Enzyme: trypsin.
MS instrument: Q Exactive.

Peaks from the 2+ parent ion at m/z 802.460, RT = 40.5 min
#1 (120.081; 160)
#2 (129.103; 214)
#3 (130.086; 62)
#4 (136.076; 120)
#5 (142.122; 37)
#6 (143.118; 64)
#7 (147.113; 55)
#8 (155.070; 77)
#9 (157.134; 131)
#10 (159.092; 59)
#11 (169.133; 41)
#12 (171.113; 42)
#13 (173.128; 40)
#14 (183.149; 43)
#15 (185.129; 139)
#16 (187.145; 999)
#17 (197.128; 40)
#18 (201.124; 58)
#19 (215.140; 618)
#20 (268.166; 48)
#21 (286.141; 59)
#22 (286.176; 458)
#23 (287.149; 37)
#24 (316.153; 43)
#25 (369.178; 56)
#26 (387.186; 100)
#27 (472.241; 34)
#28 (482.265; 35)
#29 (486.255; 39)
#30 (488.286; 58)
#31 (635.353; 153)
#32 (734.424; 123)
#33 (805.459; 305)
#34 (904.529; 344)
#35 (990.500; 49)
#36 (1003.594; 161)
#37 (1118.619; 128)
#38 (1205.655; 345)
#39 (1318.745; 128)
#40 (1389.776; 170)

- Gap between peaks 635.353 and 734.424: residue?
  gap=99.071; residue=valine (V); residue mass=99.068

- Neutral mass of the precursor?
  By the relation M = (m/z − 1.00728) × 2, M is 1602.905 Da.

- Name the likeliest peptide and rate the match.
  TIALSDVVAVFRALE
Confidence: firm, 99%
Alternatives: none

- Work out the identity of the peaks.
  120.081: Imm-F; 143.118: int(VA-CO); 157.134: int(IA-CO); 171.113: int(VA); 173.128: int(LS-CO); 185.129: int(IA); 187.145: a2; 197.128: b2-H2O; 201.124: int(LS); 215.140: b2; 268.166: b3-H2O; 286.176: b3; 316.153: int(LSD); 387.186: int(ALSD); 488.286: y4; 635.353: y5; 734.424: y6; 805.459: y7; 904.529: y8; 1003.594: y9; 1118.619: y10; 1205.655: y11; 1318.745: y12; 1389.776: y13

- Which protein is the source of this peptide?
  Uncharacterized protein (NITMOv2_2063, A0A0K2GC07), residues 107 to 121.

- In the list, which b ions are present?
  b2 and b3.

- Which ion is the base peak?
  The peak at m/z 187.145 belongs to a2, i.e. the first 2 residues (TI), charge 1+, minus CO.

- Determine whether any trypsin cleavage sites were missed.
  1 altogether: after R12.